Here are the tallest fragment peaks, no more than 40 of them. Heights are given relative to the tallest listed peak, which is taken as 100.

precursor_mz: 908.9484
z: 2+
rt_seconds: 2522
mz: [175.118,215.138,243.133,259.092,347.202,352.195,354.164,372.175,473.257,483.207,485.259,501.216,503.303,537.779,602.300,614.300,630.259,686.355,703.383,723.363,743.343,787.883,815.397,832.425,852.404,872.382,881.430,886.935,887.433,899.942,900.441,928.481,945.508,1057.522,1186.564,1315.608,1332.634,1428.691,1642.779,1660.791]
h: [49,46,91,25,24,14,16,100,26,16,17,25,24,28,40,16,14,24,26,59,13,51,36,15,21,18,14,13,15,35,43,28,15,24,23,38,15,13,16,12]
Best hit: IEELEEELEAERTAR
Estimated confidence: uncertain, 45%
Also possible: IEELEEEIEAERATR [uncertain, 45%]
Peak assignments, assuming the first: y1 = 175.118, a2 = 215.138, b2 = 243.133, EE internal = 259.092, y3 = 347.202, b3-H2O = 354.164, b3 = 372.175, y8^2 = 473.257, b4 = 485.259, EELE internal = 501.216, y4 = 503.303, y9^2 = 537.779, y10^2 = 602.300, b5 = 614.300, y6-NH3 = 686.355, y6 = 703.383, y12^2 = 723.363, b6 = 743.343, y13^2 = 787.883, y7-NH3 = 815.397, y7 = 832.425, y14^2 = 852.404, b7 = 872.382, precursor-H2O^2 = 899.942, precursor-NH3^2 = 900.441, y8-NH3 = 928.481, y8 = 945.508, y9-NH3 = 1057.522, y10-NH3 = 1186.564, y11-NH3 = 1315.608, y11 = 1332.634, y12-NH3 = 1428.691, b14 = 1642.779

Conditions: Sample species: Homo sapiens. Sample details: clinical group: histologically normal; time: fetal; material: liver; extract: basic reversed-phase peptide fractionation; method: basic reversed-phase fractionation, LTQ Orbitrap Elite; fraction: 01. Peptides were produced with trypsin as the protease. For these spectra the fragmentation method was HCD.